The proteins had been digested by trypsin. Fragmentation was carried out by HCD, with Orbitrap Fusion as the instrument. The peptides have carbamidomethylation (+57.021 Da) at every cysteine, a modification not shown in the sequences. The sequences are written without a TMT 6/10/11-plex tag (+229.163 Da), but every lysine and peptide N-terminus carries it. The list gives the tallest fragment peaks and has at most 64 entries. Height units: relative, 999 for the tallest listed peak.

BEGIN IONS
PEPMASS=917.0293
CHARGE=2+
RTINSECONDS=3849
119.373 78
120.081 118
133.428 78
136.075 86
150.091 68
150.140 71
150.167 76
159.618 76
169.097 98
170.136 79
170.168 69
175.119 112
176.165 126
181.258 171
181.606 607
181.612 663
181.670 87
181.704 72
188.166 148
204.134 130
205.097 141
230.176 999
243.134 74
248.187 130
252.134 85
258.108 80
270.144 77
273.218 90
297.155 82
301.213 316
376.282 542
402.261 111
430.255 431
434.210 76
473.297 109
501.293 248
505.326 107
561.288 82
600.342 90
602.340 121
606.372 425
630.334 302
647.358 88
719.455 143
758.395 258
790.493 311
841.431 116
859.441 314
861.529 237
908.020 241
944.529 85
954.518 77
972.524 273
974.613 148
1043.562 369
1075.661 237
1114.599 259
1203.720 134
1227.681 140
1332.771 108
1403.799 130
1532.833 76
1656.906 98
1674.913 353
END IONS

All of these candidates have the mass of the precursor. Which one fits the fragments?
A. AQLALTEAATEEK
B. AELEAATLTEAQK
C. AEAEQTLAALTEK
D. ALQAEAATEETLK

The answer is C. Matched b and y ions stand at 4 for A, 5 for B, 22 for C and 5 for D.

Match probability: 99%
Assignments: 376.28 y1, 505.33 y2, 606.37 y3, 719.46 y4, 790.49 y5, 861.53 y6, 974.61 y7, 1075.66 y8, 1203.72 y9, 1332.77 y10, 1403.80 y11, 1532.83 y12, 301.21 b1, 430.26 b2, 501.29 b3, 630.33 b4, 758.40 b5, 859.44 b6, 972.52 b7, 1043.56 b8, 1114.60 b9, 1227.68 b10, 841.43 b6-H2O, 954.52 b7-H2O, 273.22 a1, 402.26 a2, 473.30 a3, 602.34 a4, 944.53 a7, 908.02 p-H2O²⁺, 258.11 int. EQ